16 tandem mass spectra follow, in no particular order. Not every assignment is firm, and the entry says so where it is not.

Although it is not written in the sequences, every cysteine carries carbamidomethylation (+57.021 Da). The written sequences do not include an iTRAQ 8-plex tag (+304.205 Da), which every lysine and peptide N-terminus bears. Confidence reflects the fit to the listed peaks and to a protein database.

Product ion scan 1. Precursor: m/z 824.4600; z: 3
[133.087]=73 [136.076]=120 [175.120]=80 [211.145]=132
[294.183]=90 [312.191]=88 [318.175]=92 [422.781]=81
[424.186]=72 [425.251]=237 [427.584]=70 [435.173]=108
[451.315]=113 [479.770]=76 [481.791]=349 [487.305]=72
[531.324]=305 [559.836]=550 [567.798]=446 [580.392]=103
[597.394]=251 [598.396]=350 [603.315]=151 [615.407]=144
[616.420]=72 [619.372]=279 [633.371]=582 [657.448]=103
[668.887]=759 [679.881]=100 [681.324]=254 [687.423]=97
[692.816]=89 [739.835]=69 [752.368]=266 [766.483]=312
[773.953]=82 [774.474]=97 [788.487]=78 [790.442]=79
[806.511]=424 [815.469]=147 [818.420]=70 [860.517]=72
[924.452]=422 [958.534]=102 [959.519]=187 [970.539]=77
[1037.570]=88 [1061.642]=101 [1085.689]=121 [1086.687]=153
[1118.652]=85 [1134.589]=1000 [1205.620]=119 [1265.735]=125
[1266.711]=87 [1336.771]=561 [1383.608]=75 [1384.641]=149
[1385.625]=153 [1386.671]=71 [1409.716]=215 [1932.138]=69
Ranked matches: {"LHFFLVGFAPLTAAGSQSFR as its M+1 isotope": 0.99}
Matched intensity: 59%
Fragment matches:
175.12 y1+
681.32 y6+
752.37 y7+
924.45 y9+
1134.59 y11+
567.80 y11++
1205.62 y12+
603.32 y12++
1409.72 y14+
425.25 b4++
481.79 b5++
1061.64 b6+
531.32 b6++
559.84 b7++
1265.74 b8+
633.37 b8++
1336.77 b9+
668.89 b9++
773.95 b11++
815.47 b12-H2O++
958.53 b16-H2O++
211.15 internal PL
294.18 internal PLT-H2O
312.19 internal PLT

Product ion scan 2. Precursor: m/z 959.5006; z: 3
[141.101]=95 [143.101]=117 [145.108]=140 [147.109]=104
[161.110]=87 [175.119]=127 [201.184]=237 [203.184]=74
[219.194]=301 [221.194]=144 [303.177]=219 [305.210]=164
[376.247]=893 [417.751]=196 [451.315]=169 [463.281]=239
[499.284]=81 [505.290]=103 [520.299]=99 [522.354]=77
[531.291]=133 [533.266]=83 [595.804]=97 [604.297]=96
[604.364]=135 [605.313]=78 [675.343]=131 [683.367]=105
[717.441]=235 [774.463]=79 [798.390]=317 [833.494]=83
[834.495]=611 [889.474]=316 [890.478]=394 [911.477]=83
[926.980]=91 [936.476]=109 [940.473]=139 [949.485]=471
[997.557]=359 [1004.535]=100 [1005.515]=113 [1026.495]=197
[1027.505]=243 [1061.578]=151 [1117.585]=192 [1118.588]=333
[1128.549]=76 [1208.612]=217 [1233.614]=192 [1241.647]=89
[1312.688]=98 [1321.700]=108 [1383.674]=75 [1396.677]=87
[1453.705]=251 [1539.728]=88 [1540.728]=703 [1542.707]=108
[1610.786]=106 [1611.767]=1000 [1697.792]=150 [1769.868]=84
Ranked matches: {"AEVLGTEGM[Oxidation]IQTDNVYPNTAK as its M+1 isotope": 0.80, "AEVLGTEGM[Oxidation]IQTDN[Deamidated]VYPNTAK": 0.15, "AEVLGTEGM[Oxidation]IQ[Deamidated]TDNVYPNTAK": 0.05}
A deamidated peptide is hard to tell from a heavier isotope of the unmodified one.
Fragment matches (first sequence):
451.32 y1+
522.35 y2+
834.50 y5+
417.75 y5++
997.56 y6+
499.28 y6++
936.48 y14++
376.25 b1+
505.29 b2+
604.36 b3+
717.44 b4+
774.46 b5+
1061.58 b8+
1208.61 b9+
1321.70 b10+
305.21 tag ion

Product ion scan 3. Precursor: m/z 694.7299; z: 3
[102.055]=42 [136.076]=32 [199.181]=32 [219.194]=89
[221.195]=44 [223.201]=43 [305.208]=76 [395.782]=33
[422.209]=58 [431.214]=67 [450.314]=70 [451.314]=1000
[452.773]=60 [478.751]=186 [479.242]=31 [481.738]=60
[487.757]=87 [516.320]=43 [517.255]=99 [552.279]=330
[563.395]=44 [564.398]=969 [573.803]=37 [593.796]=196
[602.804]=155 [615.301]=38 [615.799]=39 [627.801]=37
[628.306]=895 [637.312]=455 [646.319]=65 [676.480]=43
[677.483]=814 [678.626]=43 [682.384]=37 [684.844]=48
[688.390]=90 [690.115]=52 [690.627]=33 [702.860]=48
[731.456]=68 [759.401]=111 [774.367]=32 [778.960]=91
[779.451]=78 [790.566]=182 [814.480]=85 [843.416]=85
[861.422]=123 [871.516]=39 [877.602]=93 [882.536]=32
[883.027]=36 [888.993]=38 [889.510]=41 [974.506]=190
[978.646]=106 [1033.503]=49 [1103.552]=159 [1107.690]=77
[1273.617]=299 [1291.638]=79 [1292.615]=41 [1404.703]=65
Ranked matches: {"AGPEDSIETSILLK as its M+1 isotope": 0.99}
Matched intensity: 51%
Fragment matches:
451.31 y1+
564.40 y2+
677.48 y3+
790.57 y4+
395.78 y4++
877.60 y5+
978.65 y6+
1107.69 y7+
861.42 b6+
974.51 b7+
1103.55 b8+
1291.64 b10+
1404.70 b11+
843.42 b6-H2O+
1273.62 b10-H2O+
688.39 precursor-H2O+++
431.21 internal SIET
102.06 immonium E

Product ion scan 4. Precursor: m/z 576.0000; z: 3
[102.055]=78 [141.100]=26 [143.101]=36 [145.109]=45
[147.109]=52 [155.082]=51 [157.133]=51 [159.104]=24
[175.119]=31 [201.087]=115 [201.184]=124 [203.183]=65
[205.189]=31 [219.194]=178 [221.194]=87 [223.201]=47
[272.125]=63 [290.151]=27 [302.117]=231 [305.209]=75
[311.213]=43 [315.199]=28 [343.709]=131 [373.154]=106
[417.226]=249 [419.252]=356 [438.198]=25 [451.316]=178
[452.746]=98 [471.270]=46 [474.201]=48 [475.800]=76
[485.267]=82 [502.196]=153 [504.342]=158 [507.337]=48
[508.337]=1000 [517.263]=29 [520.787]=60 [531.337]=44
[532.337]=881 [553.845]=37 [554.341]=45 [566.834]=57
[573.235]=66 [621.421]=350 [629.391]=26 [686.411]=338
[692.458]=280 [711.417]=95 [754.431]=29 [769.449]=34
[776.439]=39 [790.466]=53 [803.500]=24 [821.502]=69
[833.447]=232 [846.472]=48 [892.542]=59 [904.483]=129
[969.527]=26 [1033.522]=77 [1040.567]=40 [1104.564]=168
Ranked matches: {"NLPGM[Oxidation]AEALGK as its M+1 isotope": 0.99}
Matched intensity: 71%
Fragment matches:
451.32 y1+
508.34 y2+
621.42 y3+
311.21 y3++
692.46 y4+
821.50 y5+
892.54 y6+
419.25 b1+
532.34 b2+
629.39 b3+
686.41 b4+
833.45 b5+
904.48 b6+
1033.52 b7+
1104.56 b8+
769.45 b5-CH4SO+
969.53 b7-CH4SO+
1040.57 b8-CH4SO+
504.34 a2+
155.08 internal PG
201.09 internal AE
272.13 internal AEA
302.12 internal PGM[Oxidation]
373.15 internal PGM[Oxidation]A
502.20 internal PGM[Oxidation]AE
573.24 internal PGM[Oxidation]AEA
102.06 immonium E
305.21 tag ion

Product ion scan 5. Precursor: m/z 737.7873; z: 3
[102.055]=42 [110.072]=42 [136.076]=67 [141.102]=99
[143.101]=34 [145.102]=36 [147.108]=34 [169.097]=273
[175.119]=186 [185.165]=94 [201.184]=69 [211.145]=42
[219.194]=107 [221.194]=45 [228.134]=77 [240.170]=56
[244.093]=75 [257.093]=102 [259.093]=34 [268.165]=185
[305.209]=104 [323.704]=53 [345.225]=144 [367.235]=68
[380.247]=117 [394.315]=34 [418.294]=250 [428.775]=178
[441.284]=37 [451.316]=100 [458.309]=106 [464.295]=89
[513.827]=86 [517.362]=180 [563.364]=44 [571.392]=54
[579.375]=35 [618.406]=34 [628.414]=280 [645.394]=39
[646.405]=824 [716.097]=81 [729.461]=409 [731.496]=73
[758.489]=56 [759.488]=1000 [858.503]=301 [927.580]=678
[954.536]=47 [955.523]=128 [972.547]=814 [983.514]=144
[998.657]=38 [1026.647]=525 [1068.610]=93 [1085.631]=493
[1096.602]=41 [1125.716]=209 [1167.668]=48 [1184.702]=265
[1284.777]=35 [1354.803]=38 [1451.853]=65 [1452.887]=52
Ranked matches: {"LVEIPAVVINETGLLGIR as its M+1 isotope": 0.99}
Matched intensity: 80%
Fragment matches:
175.12 y1+
345.23 y3+
458.31 y4+
571.39 y5+
628.41 y6+
729.46 y7+
858.50 y8+
972.55 y9+
1085.63 y10+
1184.70 y11+
1354.80 y13+
1451.85 y14+
418.29 b1+
517.36 b2+
646.41 b3+
759.49 b4+
927.58 b6+
1026.65 b7+
1125.72 b8+
441.28 y4-NH3+
954.54 y9-H2O+
955.52 y9-NH3+
1068.61 y10-NH3+
1167.67 y11-NH3+
618.41 a3+
731.50 a4+
998.66 a7+
141.10 internal PA-CO
169.10 internal PA
211.15 internal IP
228.13 internal IN
244.09 internal NE
268.17 internal PAV
367.24 internal PAVV
102.06 immonium E

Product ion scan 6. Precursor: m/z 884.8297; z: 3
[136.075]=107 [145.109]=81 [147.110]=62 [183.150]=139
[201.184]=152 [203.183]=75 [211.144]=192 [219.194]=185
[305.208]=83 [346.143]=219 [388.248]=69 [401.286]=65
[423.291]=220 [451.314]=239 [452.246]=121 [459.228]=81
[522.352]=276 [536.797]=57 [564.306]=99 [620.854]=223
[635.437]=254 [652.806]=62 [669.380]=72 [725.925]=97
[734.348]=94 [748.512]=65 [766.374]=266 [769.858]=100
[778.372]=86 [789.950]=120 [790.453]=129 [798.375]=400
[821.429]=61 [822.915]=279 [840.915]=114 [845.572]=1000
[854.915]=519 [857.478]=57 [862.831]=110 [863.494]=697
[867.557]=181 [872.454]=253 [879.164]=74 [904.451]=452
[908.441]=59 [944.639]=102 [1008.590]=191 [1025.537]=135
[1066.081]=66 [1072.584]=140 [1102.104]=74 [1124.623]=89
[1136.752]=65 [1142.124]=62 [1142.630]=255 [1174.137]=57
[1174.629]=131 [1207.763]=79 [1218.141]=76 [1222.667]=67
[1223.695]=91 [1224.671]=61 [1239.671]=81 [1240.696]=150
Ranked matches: {"AADRVYFLPIQPNVVM[Oxidation]DIIR as its M+2 isotope": 0.45}
Fragment matches:
401.29 y3+
1072.58 y9+
536.80 y9++
564.31 b7++
1240.70 b8+
620.85 b8++
669.38 b9++
725.93 b10++
789.95 b11++
1008.59 y9-CH4SO+
1222.67 b8-H2O+
1223.70 b8-NH3+
862.83 precursor-CH4SO+++
136.08 immonium Y
790.45 b11++ M+1

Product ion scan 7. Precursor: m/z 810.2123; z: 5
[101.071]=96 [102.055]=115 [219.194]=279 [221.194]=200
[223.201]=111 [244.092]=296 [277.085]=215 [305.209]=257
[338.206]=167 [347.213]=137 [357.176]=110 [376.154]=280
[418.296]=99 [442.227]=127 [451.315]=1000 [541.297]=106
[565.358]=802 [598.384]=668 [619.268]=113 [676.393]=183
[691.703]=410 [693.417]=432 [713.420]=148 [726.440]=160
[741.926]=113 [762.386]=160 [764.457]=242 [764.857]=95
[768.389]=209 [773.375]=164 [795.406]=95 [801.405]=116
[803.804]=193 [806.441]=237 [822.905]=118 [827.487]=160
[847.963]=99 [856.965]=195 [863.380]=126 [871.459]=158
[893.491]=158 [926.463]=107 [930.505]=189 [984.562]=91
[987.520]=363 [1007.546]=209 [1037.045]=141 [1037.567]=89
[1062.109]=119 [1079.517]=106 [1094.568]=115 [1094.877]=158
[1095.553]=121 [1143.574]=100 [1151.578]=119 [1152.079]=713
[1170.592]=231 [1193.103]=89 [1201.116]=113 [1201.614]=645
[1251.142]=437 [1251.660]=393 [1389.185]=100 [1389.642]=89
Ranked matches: {"INSTGTDGKETFNVDDVVM[Oxidation]EVYNEAQNK as its M+1 isotope": 0.99}
Matched intensity: 65%
Fragment matches:
451.32 y1+
565.36 y2+
693.42 y3+
347.21 y3++
764.46 y4+
893.49 y5+
1007.55 y6+
1170.59 y7+
773.38 y10++
822.91 y11++
418.30 b1+
741.93 b9++
806.44 b10++
856.97 b11++
930.51 b12++
987.52 b13++
1037.05 b14++
1094.57 b15++
1152.08 b16++
1201.61 b17++
1251.14 b18++
1389.19 b20++
676.39 y3-NH3+
1251.66 y8-H2O+
764.86 y10-NH3++
847.96 b11-H2O++
1143.57 b16-NH3++
1193.10 b17-NH3++
244.09 internal NE
277.09 internal M[Oxidation]E
376.15 internal VM[Oxidation]E
101.07 immonium Q
102.06 immonium E
305.21 tag ion

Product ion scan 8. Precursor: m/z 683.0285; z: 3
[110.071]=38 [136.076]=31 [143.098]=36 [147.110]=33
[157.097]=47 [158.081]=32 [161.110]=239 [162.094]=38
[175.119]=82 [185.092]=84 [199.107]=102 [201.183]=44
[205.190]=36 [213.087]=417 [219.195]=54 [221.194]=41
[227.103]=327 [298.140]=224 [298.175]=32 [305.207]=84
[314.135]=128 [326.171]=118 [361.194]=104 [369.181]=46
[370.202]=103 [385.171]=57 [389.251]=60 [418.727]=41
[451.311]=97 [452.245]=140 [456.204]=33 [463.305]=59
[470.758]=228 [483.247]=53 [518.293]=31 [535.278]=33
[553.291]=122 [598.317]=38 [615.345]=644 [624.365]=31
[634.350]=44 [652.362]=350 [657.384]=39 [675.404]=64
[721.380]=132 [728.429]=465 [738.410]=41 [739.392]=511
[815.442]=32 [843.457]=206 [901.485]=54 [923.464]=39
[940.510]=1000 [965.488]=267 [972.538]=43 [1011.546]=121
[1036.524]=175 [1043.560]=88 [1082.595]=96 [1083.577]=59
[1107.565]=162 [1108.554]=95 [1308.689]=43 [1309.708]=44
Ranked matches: {"M[Oxidation]TVSPQ[Deamidated]AAPDLPETIR": 0.99}
Matched intensity: 77%
Fragment matches:
175.12 y1+
389.25 y3+
518.29 y4+
615.35 y5+
728.43 y6+
843.46 y7+
940.51 y8+
470.76 y8++
1011.55 y9+
1308.69 y12+
452.25 b1+
553.29 b2+
652.36 b3+
739.39 b4+
965.49 b6+
1036.52 b7+
1107.57 b8+
598.32 y5-NH3+
535.28 b2-H2O+
634.35 b3-H2O+
721.38 b4-H2O+
1043.56 b8-CH4SO+
624.37 a3+
157.10 internal SP-CO
185.09 internal SP
199.11 internal PQ[Deamidated]-CO
213.09 internal PD
227.10 internal PQ[Deamidated]
298.14 internal PQ[Deamidated]A
314.14 internal SPQ[Deamidated]
326.17 internal PDL
385.17 internal SPQ[Deamidated]A

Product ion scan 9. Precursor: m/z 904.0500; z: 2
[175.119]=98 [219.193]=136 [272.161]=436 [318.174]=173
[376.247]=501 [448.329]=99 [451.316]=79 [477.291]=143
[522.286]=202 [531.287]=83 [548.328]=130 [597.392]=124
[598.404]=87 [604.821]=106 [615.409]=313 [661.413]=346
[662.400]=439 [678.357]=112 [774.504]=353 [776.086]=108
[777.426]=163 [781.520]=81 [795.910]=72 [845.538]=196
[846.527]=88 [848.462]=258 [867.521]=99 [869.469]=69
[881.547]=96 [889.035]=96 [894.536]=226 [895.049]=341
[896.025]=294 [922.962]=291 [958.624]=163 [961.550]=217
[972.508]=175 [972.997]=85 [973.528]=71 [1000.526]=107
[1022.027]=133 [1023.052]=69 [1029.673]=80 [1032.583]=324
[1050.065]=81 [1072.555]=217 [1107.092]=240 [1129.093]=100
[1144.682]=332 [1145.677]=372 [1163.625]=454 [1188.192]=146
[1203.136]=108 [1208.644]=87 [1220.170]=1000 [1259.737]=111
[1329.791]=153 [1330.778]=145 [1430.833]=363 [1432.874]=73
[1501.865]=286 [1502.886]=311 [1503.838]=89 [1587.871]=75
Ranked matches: {"ATALLALADFIINR as its M+1 isotope": 0.99}
Matched intensity: 39%
Fragment matches:
175.12 y1+
662.40 y5+
777.43 y6+
848.46 y7+
961.55 y8+
1032.58 y9+
1145.68 y10+
1329.79 y12+
1430.83 y13+
376.25 b1+
477.29 b2+
548.33 b3+
661.41 b4+
774.50 b5+
845.54 b6+
958.62 b7+
1029.67 b8+
1144.68 b9+
894.54 precursor-H2O++

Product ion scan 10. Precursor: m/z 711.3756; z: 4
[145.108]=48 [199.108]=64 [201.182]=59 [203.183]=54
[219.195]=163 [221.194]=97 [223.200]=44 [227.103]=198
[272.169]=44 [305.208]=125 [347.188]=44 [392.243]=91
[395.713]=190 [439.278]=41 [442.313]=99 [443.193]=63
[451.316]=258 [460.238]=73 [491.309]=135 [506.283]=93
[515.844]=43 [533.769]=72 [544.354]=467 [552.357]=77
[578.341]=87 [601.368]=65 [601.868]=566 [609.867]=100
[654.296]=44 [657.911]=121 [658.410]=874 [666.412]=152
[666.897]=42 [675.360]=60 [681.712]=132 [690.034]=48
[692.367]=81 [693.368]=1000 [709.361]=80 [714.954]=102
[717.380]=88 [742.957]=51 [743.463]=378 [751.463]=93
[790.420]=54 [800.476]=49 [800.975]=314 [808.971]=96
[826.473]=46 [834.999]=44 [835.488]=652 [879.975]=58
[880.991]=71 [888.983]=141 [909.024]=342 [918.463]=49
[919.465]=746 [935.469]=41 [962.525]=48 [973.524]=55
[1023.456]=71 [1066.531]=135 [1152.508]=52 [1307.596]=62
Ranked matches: unassigned

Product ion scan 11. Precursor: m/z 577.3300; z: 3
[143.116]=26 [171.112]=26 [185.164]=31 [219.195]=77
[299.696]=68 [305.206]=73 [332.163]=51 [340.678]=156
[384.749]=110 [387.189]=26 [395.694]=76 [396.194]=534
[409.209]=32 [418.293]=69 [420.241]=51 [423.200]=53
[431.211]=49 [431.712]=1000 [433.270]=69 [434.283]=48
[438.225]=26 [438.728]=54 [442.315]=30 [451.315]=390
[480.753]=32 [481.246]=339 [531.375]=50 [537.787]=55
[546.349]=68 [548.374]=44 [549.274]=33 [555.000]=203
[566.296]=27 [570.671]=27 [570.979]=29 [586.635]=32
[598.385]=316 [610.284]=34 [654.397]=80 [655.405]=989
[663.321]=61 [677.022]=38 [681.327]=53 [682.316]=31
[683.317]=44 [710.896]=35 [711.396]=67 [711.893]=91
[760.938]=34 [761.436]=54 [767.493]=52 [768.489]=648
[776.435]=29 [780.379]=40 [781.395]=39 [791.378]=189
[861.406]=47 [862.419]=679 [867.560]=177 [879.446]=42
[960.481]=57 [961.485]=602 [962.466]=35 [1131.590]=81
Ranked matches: {"DENQAVLGFK as its M+1 isotope": 0.99}
Matched intensity: 52%
Fragment matches:
451.32 y1+
598.39 y2+
299.70 y2++
655.41 y3+
768.49 y4+
384.75 y4++
867.56 y5+
434.28 y5++
420.24 b1+
549.27 b2+
663.32 b3+
791.38 b4+
862.42 b5+
961.49 b6+
1131.59 b8+
143.12 internal AV-CO
171.11 internal AV

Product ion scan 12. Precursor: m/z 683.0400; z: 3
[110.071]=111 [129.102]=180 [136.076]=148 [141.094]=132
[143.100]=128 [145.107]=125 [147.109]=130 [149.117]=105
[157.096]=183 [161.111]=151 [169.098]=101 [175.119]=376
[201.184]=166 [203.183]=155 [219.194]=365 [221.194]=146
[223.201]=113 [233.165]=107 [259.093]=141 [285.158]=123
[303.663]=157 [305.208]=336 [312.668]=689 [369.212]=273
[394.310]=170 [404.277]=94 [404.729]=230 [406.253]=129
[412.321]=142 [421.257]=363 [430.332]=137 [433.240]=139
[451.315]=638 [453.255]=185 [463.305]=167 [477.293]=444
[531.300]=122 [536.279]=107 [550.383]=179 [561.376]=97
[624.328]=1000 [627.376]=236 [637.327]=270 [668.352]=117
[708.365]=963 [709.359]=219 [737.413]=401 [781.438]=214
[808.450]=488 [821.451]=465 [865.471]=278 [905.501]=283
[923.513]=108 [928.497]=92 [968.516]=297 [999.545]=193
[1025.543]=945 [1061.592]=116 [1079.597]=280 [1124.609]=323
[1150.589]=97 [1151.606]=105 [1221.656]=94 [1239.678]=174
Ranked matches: {"TAM[Dioxidation]LAVVGFIATDFVR": 0.85}
Matched intensity: 36%
Fragment matches:
175.12 y1+
421.26 y3+
536.28 y4+
637.33 y5+
708.37 y6+
821.45 y7+
968.52 y8+
1025.54 y9+
1124.61 y10+
406.25 b1+
477.29 b2+
923.51 b6+
1079.60 b8+
905.50 b6-H2O+
1061.59 b8-H2O+
433.24 internal FIAT

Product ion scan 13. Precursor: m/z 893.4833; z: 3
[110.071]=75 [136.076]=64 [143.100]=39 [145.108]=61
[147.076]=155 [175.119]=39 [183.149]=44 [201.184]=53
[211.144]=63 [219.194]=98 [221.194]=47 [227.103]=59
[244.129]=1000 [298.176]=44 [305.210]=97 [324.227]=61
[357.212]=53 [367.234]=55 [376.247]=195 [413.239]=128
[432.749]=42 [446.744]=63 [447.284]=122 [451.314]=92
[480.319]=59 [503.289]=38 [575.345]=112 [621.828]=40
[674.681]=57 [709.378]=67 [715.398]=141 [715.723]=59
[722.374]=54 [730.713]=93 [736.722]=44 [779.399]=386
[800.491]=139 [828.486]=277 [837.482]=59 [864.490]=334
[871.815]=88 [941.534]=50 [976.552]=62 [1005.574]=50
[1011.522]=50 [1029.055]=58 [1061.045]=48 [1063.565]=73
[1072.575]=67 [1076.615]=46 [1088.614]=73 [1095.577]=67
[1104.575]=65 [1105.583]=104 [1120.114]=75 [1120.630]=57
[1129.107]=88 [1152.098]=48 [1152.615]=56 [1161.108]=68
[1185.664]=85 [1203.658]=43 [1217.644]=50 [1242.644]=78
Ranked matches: {"AAQM[Oxidation]GILALMVHEQLGVSPPPPV as its M+3 isotope": 0.30, "AAQM[Oxidation]GILALMVHEQ[Deamidated]LGVSPPPPV as its M+2 isotope": 0.20}
A deamidated peptide is hard to tell from a heavier isotope of the unmodified one.
Fragment matches (first sequence):
376.25 b1+
447.28 b2+
575.35 b3+
722.37 b4+
779.40 b5+
1005.57 b7+
1076.62 b8+
715.40 b5-CH4SO+
828.49 b6-CH4SO+
110.07 immonium H
305.21 tag ion

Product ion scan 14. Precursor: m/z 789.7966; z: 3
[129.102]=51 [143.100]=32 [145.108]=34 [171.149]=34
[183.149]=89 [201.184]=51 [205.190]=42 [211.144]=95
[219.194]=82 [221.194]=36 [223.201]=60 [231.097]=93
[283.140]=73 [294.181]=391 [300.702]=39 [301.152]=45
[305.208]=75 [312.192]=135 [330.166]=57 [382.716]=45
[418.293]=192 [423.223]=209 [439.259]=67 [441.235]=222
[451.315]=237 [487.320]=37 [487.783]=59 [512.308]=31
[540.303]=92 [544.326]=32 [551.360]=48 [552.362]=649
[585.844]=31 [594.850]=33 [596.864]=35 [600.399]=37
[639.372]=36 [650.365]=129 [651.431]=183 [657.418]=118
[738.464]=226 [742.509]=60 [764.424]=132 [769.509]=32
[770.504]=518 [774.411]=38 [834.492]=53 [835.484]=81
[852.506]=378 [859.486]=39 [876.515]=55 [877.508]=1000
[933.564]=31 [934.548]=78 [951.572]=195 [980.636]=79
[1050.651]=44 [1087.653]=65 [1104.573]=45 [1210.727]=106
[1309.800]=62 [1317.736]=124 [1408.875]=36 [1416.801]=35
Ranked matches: no peptide assigned

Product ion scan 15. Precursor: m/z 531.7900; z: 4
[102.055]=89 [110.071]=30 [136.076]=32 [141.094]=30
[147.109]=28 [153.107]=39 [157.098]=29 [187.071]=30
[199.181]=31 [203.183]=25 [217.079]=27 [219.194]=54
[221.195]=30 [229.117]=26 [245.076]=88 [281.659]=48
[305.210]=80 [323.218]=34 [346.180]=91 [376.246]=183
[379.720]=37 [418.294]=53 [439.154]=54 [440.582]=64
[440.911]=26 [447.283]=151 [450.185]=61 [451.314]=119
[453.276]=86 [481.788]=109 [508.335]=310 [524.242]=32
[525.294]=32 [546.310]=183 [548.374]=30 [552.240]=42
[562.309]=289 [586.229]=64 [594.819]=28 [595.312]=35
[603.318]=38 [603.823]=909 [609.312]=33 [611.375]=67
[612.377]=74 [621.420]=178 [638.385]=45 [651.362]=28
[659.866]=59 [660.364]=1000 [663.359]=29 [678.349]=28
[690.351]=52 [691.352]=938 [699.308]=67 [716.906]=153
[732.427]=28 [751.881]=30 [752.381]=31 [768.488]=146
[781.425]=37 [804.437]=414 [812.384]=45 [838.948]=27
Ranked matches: {"AADEIIDEGHFIGK as its M+1 isotope": 0.99}
Matched intensity: 81%
Fragment matches:
451.31 y1+
508.34 y2+
621.42 y3+
768.49 y4+
453.28 y5++
481.79 y6++
546.31 y7++
603.82 y8++
660.36 y9++
440.58 y9+++
716.91 y10++
781.43 y11++
838.95 y12++
376.25 b1+
447.28 b2+
562.31 b3+
691.35 b4+
804.44 b5+
751.88 b11++
594.82 y8-H2O++
595.31 y8-NH3++
651.36 y9-H2O++
663.36 a4+
187.07 internal AD
217.08 internal DE-CO
229.12 internal ID
245.08 internal DE
439.15 internal DEGH
102.06 immonium E
110.07 immonium H
305.21 tag ion
752.38 b11++ M+1

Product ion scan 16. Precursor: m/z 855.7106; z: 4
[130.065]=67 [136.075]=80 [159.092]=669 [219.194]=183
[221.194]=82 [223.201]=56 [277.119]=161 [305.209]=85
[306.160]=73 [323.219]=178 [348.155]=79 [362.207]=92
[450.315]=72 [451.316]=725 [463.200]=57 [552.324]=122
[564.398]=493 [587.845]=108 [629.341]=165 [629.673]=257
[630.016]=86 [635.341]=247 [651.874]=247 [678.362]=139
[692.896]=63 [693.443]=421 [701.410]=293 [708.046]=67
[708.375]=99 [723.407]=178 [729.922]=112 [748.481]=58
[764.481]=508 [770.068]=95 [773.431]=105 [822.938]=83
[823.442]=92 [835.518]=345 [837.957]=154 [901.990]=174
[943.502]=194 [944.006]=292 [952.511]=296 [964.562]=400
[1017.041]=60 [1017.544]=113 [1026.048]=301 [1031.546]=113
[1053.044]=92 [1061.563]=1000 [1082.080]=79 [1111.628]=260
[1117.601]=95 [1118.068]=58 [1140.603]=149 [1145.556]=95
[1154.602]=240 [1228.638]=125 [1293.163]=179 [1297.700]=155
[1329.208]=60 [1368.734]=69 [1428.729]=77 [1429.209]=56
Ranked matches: {"RFDPLGLAQVGSEQTFAWFQ[Deamidated]AAELK as its M+1 isotope": 0.90}
Matched intensity: 73%
Fragment matches:
451.32 y1+
564.40 y2+
693.44 y3+
764.48 y4+
835.52 y5+
964.56 y6+
1111.63 y7+
1297.70 y8+
1368.73 y9+
723.41 b3+
362.21 b3++
552.32 b7++
587.85 b8++
651.87 b9++
701.41 b10++
729.92 b11++
773.43 b12++
837.96 b13++
901.99 b14++
952.51 b15++
1026.05 b16++
1061.56 b17++
1154.60 b18++
692.90 b10-NH3++
943.50 b15-H2O++
944.01 b15-NH3++
1017.04 b16-H2O++
1017.54 b16-NH3++
1053.04 b17-NH3++
277.12 internal FQ[Deamidated]
348.16 internal FQ[Deamidated]A
463.20 internal WFQ[Deamidated]
159.09 immonium W
305.21 tag ion

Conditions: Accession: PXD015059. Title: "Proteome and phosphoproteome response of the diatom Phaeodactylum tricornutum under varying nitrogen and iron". Sample species: Phaeodactylum tricornutum. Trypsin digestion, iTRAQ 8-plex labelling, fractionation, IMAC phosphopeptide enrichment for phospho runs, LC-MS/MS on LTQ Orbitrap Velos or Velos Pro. Proteolytic enzyme: trypsin. Acquisition was done on LTQ Orbitrap Velos.